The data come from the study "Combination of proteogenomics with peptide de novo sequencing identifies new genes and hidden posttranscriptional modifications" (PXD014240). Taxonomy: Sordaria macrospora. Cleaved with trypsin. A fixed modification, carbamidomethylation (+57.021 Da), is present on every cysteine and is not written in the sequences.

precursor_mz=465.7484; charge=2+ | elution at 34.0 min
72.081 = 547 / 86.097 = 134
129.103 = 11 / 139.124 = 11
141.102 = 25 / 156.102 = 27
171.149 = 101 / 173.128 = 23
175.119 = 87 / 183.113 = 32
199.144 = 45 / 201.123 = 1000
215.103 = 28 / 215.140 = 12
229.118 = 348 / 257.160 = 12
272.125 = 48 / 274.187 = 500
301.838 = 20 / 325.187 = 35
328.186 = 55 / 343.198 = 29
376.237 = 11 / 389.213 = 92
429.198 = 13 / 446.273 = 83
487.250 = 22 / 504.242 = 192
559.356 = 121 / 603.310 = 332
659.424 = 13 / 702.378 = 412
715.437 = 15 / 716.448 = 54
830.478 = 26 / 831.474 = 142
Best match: DIVVDDVR (prob. 99%)
Molecular formula: C39H67N11O15 | Theoretical neutral mass: 929.4818 Da | Precursor mass error: +0.5 ppm | Explained intensity: 84% | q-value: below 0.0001 | From protein: 5-oxoprolinase (SMACR_03136, A0A8S8ZXX1)
Fragment ions:
72.081  imm V
86.097  imm L/I
171.149  internal VV-CO
175.119  y1
199.144  internal VV
201.123  a2
215.103  internal VD
229.118  b2
257.160  y2-NH3
274.187  y2
328.186  b3
389.213  y3
429.198  internal VVDD
504.242  y4
603.310  y5
702.378  y6